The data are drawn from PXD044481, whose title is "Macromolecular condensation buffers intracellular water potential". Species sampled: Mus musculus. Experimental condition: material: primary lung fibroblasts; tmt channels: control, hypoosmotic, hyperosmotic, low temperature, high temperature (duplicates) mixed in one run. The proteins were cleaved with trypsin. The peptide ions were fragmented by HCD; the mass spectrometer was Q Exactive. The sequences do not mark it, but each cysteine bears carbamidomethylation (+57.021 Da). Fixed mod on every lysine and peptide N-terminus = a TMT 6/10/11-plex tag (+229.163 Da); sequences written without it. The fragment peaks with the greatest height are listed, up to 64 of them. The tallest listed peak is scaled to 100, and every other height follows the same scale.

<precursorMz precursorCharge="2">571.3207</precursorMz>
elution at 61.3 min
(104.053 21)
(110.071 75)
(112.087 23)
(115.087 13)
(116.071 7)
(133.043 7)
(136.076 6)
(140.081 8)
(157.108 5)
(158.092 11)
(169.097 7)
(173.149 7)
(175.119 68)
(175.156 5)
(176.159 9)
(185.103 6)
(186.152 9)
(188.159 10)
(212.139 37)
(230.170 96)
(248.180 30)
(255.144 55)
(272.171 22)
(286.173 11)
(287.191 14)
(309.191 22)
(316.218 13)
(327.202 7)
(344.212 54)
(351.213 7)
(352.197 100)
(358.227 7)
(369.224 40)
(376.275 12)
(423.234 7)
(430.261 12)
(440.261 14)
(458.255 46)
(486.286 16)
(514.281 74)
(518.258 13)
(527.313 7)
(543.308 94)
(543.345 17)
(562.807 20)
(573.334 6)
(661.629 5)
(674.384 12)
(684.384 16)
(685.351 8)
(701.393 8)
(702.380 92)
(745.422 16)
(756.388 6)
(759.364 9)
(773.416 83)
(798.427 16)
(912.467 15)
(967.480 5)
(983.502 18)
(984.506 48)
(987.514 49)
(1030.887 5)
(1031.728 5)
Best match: NNLMAPPR - 99%
Mods: only the fixed ones; Elemental formula: C46[13C]4H85N14[15N]O13S; Calculated mass: 1140.6277 Da; Precursor error: -0.7 ppm; Share of listed intensity explained: 57%; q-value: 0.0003; Source protein: MYG1 exonuclease (Myg1, Q9JK81); Location: 38-45; Protein's organism: Mus musculus; Neutral mass: 1140.627 Da; Residues whose order the peaks leave open: L3-M4
Peak annotations: imm. M (104.053); imm. R-NH3 (112.087); y1-H2O (157.108); y1-NH3 (158.092); internal AP (169.097); y1 (175.119); intact tag (230.170); y2-NH3 (255.144); y2 (272.171); a1 (316.218); b1 (344.212); y3-H2O (351.213); y3-NH3 (352.197); y3 (369.224); y4-NH3 (423.234); a2 (430.261); y4 (440.261); b2 (458.255); a3 (543.345); prec-NH3(2+) (562.807); a4 (674.384); y6 (684.384); b4-NH3 (685.351); b4 (702.380); a5 (745.422); b5-NH3 (756.388); b5 (773.416); y7 (798.427)